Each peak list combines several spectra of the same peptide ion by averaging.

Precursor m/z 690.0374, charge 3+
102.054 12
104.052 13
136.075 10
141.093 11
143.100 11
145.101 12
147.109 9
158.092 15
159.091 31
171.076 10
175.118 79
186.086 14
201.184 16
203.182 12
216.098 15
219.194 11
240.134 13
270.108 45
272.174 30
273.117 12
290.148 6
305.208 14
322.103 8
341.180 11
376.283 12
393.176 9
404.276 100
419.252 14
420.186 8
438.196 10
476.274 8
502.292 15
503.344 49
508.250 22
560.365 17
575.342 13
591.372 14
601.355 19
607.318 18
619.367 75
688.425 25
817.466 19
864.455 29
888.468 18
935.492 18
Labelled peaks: 102.054 imm E; 158.092 y1-NH3; 175.118 y1; 186.086 int. GQ; 216.098 int. SQ; 273.117 y2-NH3; 290.148 y2; 305.208 whole tag; 376.283 a1; 404.276 b1; 420.186 y3-NH3; 503.344 b2; 508.250 y4; 560.365 b3; 607.318 y5; 688.425 b4; 817.466 b5; 864.455 y8; 935.492 y9
Suggested sequence: (+304.21)-VVGQETSQAGSLVAFDR, very strong, 99%
Calculated mass: 2067.0903 Da
Protein: Alanine--tRNA ligase, chloroplastic/mitochondrial (EMB86, Q9FFC7)
Species: Arabidopsis thaliana
Residues the ladder does not order: T6-Q8, G10-L12, A14-F15

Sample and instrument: The sample was taken from Arabidopsis thaliana. Fragmentation was done with HCD.